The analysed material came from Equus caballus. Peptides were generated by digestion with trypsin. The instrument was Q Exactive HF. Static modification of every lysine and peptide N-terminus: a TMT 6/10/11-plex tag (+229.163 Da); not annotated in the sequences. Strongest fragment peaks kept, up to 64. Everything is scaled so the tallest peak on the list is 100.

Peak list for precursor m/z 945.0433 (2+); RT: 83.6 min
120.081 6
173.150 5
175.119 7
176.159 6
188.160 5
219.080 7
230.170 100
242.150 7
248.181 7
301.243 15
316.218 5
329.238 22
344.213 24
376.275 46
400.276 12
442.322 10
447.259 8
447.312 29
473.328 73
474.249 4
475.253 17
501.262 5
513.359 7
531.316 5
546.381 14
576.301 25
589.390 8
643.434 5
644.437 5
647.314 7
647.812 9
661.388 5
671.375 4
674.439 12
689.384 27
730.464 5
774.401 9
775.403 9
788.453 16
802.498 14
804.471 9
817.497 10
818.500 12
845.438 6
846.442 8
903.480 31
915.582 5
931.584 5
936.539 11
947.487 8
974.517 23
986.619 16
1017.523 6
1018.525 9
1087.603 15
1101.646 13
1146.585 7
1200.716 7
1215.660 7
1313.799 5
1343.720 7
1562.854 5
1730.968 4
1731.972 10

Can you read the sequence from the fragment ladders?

The precursor has m/z 945.0433 and charge 2+, which gives a neutral mass of 1888.072 Da.

y ions in order from the C-terminus, measured from water plus a proton (19.018):
y1 376.275: +357.257 = K(+229.16)
y2 447.312: +71.037 = A
y3 546.381: +99.069 = V
y4 674.439: +128.058 = Q
y5 802.498: +128.059 = Q
y6 915.582: +113.084 = L/I
y7 986.619: +71.037 = A
y8 1101.646: +115.027 = D
y9 1200.716: +99.070 = V
y10 1313.799: +113.083 = L/I
Beyond the last y ion, up to the whole peptide (MH+): 575.28 = a gap (residues unknown)

b ladder (N-terminus first), start = proton (1.007):
b1 344.213: +343.206 = N with the terminal +229.16
b2 475.253: +131.040 = M
b3 576.301: +101.048 = T
b4 689.384: +113.083 = L/I
b5 788.453: +99.069 = V
b6 903.480: +115.027 = D
b7 974.517: +71.037 = A
b8 1087.603: +113.086 = L/I
b9 1215.660: +128.057 = Q
b10 1343.720: +128.060 = Q
Subtract the last b ion from the whole peptide (MH+, less water): 527.35 = a gap (residues unknown)

NMTLVDAIQQVAK matches; calculated mass 1888.086 Da. Telling L from I takes more than these masses.

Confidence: 99%
Fragment assignments:
m/z 230.170: cleaved tag
m/z 242.150: internal-IQ
m/z 316.218: a1+
m/z 344.213: b1+
m/z 376.275: y1+
m/z 447.259: a2+
m/z 447.312: y2+
m/z 475.253: b2+
m/z 546.381: y3+
m/z 576.301: b3+
m/z 661.388: a4+
m/z 671.375: b4-H2O+
m/z 674.439: y4+
m/z 689.384: b4+
m/z 788.453: b5+
m/z 802.498: y5+
m/z 903.480: b6+
m/z 915.582: y6+
m/z 936.539: parent-NH3++
m/z 974.517: b7+
m/z 986.619: y7+
m/z 1087.603: b8+
m/z 1101.646: y8+
m/z 1200.716: y9+
m/z 1215.660: b9+
m/z 1313.799: y10+
m/z 1343.720: b10+
Likely interfering peptide: VAMQDATAQM(ox)AM(ox)LQFISSGLPK, 3+, precursor 943.49. Ions: b2+ 400.276, y2+ 473.328, b3+ 531.316, y4+ 643.434, y5+ 730.464, b5+ 774.401, y6+ 817.497, b6+ 845.438, b8+ 1017.523